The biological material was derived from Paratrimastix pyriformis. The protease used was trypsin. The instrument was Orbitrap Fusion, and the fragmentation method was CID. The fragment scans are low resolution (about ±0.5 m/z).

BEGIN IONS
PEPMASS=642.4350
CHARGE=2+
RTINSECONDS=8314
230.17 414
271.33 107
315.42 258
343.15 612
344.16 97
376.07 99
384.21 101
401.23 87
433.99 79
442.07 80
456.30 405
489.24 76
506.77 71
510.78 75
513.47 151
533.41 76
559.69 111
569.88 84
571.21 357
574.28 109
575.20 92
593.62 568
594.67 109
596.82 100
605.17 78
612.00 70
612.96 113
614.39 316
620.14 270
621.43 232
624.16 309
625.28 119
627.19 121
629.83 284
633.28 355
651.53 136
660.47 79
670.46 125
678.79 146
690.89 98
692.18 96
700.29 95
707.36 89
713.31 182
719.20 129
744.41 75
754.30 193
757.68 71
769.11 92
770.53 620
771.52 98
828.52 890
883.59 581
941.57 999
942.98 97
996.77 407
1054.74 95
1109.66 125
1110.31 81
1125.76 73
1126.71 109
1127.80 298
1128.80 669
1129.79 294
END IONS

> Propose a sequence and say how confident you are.
(+229.16)-LLGTVGILLR
Est. probability: 99%

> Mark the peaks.
343.15 [b1], 384.21 [y3-NH3], 401.23 [y3], 456.30 [b2], 513.47 [b3], 571.21 [y5], 614.39 [b4], 633.28 [precursor-H2O^2], 670.46 [y6], 770.53 [b6], 771.52 [y7], 828.52 [y8], 883.59 [b7], 941.57 [y9], 996.77 [b8], 1109.66 [b9]

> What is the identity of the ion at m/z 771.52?
Identity of m/z 771.52: y7 - the last 7 residues (TVGILLR), charge 1+.

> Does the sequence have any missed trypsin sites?
No missed sites.